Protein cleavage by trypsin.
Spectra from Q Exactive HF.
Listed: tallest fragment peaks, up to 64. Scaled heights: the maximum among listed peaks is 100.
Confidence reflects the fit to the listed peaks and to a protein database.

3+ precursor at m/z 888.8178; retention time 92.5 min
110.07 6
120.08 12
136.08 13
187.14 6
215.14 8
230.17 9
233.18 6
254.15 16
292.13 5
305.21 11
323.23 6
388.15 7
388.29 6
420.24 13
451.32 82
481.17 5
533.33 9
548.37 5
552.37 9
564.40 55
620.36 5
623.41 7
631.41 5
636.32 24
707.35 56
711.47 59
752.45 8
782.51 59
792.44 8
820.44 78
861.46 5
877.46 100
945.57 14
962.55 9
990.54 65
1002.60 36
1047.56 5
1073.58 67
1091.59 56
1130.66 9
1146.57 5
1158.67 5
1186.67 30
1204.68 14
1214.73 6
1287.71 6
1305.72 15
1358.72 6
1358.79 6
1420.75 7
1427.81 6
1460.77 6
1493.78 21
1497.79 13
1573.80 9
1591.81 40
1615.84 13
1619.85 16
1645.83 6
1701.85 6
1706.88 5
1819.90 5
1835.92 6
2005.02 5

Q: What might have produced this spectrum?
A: (+304.21)-SEDALGLTITDNGAGYAFIK(+304.21)
Confidence in the match: 99%
Runners-up: none found

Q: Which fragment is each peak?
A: 451.32 [y1+], 564.40 [y2+], 711.47 [y3+], 782.51 [y4+], 945.57 [y5+], 1002.60 [y6+], 1130.66 [y8+], 1460.77 [y11+], 636.32 [b3+], 707.35 [b4+], 820.44 [b5+], 877.46 [b6+], 990.54 [b7+], 1091.59 [b8+], 1204.68 [b9+], 1305.72 [b10+], 1420.75 [b11+], 1591.81 [b13+], 1073.58 [b8-H2O+], 1186.67 [b9-H2O+], 1287.71 [b10-H2O+], 1573.80 [b13-H2O+], 1645.83 [b14-NH3+], 1701.85 [b15-H2O+], 792.44 [a5+], 962.55 [a7+], 187.14 [internal LT-CO], 215.14 [internal LT], 292.13 [internal AGY], 388.15 [internal TDNG], 120.08 [immonium F], 136.08 [immonium Y], 305.21 [whole tag]

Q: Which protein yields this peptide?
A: PDZ domain-containing protein GIPC1 (Gipc1, Q9Z254), residues 139 to 158.